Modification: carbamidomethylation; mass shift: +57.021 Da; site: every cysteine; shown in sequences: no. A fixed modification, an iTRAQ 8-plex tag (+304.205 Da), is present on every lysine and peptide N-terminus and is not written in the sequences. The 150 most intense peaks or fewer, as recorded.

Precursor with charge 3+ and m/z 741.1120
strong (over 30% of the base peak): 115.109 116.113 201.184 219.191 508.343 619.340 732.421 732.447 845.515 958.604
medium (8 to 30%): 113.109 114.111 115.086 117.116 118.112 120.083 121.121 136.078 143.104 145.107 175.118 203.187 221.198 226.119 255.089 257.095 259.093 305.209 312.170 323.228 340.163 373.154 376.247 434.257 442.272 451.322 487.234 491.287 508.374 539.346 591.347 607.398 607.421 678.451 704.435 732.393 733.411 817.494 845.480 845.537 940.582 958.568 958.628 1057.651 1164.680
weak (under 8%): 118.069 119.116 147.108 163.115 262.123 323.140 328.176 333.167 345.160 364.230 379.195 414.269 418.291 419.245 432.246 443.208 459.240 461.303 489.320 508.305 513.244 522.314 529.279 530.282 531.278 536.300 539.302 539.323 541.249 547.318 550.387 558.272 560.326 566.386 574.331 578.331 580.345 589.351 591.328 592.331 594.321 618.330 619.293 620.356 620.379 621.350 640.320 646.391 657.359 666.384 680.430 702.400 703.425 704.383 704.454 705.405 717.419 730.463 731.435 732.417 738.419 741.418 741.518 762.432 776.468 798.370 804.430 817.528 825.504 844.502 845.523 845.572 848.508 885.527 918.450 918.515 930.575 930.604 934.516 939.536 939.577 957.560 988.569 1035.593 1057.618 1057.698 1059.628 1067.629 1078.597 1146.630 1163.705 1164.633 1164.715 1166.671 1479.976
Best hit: EGQILLVPQNFAVGK
Match probability: 0.99
Molecular formula: C88[13C]14H169N25[15N]2O27; Monoisotopic mass: 2220.3092 Da; Precursor error: +2.3 ppm; Matched intensity: 43%; Backbone bonds with an ion: 14 of 14; Order not shown by the fragments: none
Explained peaks: b3 (619.340), reporter ion (116.113), b4 (732.421), b5 (845.515), b6 (958.604), y2 (508.343), reporter ion (115.109), y1 (451.322), y4 (678.451), internal PQN (340.163), reporter ion (113.109), internal PQNF (487.234), reporter ion (118.112), b7 (1057.651), reporter ion (117.116), b1 (434.257), reporter ion (114.111), y3 (607.398), reporter ion (121.121), y8 (1164.680), b2 (491.287), b6-H2O (940.582), a3 (591.347), reporter ion (119.116), y5 (825.504), y8-NH3^2+ (574.331), y6 (939.577), y7 (1067.629), internal PQNFA (558.272), a6 (930.604)

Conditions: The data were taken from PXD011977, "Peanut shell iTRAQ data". Taxonomy: Arachis hypogaea. Recorded for this sample: run type: fraction series; material: shell; extract: high-pH reversed-phase peptide fraction; itraq channels: mixed treatment conditions. The digest was prepared with trypsin. Measurements were performed with TripleTOF 5600 as the instrument.